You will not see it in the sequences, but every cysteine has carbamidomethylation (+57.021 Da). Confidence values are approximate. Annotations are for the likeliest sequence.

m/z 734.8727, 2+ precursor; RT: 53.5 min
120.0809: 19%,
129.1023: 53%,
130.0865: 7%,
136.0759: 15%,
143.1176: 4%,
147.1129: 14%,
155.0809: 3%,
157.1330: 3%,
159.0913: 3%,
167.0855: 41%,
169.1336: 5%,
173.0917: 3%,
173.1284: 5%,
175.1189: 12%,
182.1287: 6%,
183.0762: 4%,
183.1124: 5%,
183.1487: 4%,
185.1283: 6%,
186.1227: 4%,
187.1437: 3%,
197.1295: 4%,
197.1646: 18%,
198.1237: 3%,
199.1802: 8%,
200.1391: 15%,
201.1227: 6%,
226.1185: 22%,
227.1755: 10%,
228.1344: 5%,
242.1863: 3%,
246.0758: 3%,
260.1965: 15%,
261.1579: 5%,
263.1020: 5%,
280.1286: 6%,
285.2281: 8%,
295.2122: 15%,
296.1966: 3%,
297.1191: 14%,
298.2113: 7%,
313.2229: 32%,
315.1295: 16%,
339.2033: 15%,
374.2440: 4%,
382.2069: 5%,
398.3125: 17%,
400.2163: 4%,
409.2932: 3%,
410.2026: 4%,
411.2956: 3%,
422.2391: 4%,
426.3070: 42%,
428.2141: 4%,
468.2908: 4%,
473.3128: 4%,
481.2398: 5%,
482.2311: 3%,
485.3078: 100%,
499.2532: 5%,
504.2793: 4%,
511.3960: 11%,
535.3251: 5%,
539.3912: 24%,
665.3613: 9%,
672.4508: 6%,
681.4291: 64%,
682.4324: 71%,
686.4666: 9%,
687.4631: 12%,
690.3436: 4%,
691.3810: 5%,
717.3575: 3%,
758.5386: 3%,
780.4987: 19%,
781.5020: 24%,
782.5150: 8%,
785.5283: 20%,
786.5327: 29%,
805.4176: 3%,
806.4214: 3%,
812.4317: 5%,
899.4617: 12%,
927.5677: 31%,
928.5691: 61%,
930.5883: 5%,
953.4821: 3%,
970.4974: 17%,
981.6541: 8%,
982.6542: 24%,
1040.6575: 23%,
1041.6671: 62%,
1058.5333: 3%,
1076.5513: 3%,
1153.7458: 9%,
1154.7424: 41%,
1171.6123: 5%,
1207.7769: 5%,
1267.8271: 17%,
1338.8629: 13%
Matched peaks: 120.0809 = imm. F, 173.0917 = a2, 183.0762 = b2-H2O, 263.1020 = y2-NH3, 280.1286 = y2, 297.1191 = b3-H2O, 315.1295 = b3, 400.2163 = a4, 410.2026 = b4-H2O, 428.2141 = b4, 481.2398 = b5-H2O, 499.2532 = b5, 665.3613 = y6, 812.4317 = y7, 899.4617 = y8, 970.4974 = y9, 1058.5333 = b11-H2O, 1171.6123 = b12-H2O
Sequence: EANLAASFGKSINF [fairly confident]
Molecular formula: C66H101N17O21
Monoisotopic mass: 1467.7358 Da
Precursor mass error: -3.4 ppm
Explained intensity: 10%
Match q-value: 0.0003
From protein: Dihydrolipoyl dehydrogenase, mitochondrial (DLD, P09622)
Protein's organism: Homo sapiens
Measured neutral mass: 1467.731 Da
Likely co-fragmented peptide: KAIIIFVPVPQLK/2 at m/z 733.48, with 147.1129 = y1, 200.1391 = b2, 260.1965 = y2, 313.2229 = b3, 426.3070 = b4, 485.3078 = y4, 539.3912 = b5, 681.4291 = y6, 780.4987 = y7, 785.5283 = b7, 927.5677 = y8, 981.6541 = b9

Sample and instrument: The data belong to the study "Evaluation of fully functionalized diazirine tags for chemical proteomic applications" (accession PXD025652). Taxonomy: Homo sapiens. The digest was prepared with trypsin. Mass spectrometer Orbitrap Fusion Lumos, fragmentation HCD.